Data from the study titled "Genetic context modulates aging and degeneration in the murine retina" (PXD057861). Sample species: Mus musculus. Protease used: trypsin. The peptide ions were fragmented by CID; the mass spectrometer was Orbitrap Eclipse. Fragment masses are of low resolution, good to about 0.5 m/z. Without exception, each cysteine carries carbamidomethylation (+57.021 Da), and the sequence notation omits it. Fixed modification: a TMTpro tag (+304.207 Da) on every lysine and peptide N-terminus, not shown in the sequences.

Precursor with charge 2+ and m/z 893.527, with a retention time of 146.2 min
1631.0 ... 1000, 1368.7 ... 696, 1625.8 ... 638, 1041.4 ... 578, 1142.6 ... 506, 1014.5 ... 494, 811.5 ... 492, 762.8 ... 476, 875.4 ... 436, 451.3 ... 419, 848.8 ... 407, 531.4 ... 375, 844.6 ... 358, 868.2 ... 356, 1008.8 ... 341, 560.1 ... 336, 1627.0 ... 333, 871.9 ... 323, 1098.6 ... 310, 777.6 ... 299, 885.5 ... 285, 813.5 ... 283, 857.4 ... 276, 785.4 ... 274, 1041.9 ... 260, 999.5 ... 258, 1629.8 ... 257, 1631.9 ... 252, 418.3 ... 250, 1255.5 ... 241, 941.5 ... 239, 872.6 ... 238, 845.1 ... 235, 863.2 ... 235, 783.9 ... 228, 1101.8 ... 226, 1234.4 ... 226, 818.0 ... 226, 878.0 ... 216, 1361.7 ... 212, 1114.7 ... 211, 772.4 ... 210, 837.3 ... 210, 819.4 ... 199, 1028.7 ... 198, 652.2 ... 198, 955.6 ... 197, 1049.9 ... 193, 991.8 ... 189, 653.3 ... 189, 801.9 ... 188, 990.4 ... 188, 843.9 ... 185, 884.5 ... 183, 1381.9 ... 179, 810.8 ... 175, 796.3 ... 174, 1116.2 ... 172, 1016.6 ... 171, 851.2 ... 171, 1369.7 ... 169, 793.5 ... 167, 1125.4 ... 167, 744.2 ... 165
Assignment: LLLQELSLFYSR (confidence 0.99)
Chemical formula: C78[13C]7H137N17[15N]2O22
Matched intensity: 18%
Backbone bonds with an ion: 7 of 11
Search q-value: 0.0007
Protein match: MAGUK p55 subfamily member 4 (Mpp4, Q6P7F1)
Location: 33-44
Organism: Mus musculus
Measured neutral mass: 1785.039 Da
Order not fixed by the main ion series: L6-S7, L8-F9, Y10-R12
Fragment ions:
1631.0 ... 1000 ?, 1368.7 ... 696 y(11), 1625.8 ... 638 ?, 1041.4 ... 578 ?, 1142.6 ... 506 y(9), 1014.5 ... 494 y(8), 811.5 ... 492 ?, 762.8 ... 476 ?, 875.4 ... 436 ?, 451.3 ... 419 ?, 848.8 ... 407 ?, 531.4 ... 375 b(2), 844.6 ... 358 ?, 868.2 ... 356 ?, 1008.8 ... 341 ?, 560.1 ... 336 ?, 1627.0 ... 333 ?, 871.9 ... 323 ?, 1098.6 ... 310 ?, 777.6 ... 299 ?, 885.5 ... 285 y(7), 813.5 ... 283 ?, 857.4 ... 276 ?, 785.4 ... 274 ?, 1041.9 ... 260 ?, 999.5 ... 258 ?, 1629.8 ... 257 ?, 1631.9 ... 252 ?, 418.3 ... 250 b(1), 1255.5 ... 241 ?, 941.5 ... 239 ?, 872.6 ... 238 ?, 845.1 ... 235 ?, 863.2 ... 235 ?, 783.9 ... 228 ?, 1101.8 ... 226 b(7), 1234.4 ... 226 ?, 818.0 ... 226 ?, 878.0 ... 216 ?, 1361.7 ... 212 b(9), 1114.7 ... 211 ?, 772.4 ... 210 y(6) or b(4), 837.3 ... 210 ?, 819.4 ... 199 ?, 1028.7 ... 198 ?, 652.2 ... 198 ?, 955.6 ... 197 ?, 1049.9 ... 193 ?, 991.8 ... 189 ?, 653.3 ... 189 ?, 801.9 ... 188 ?, 990.4 ... 188 ?, 843.9 ... 185 ?, 884.5 ... 183 ?, 1381.9 ... 179 ?, 810.8 ... 175 ?, 796.3 ... 174 ?, 1116.2 ... 172 ?, 1016.6 ... 171 ?, 851.2 ... 171 ?, 1369.7 ... 169 y(11) M+1, 793.5 ... 167 ?, 1125.4 ... 167 ?, 744.2 ... 165 ?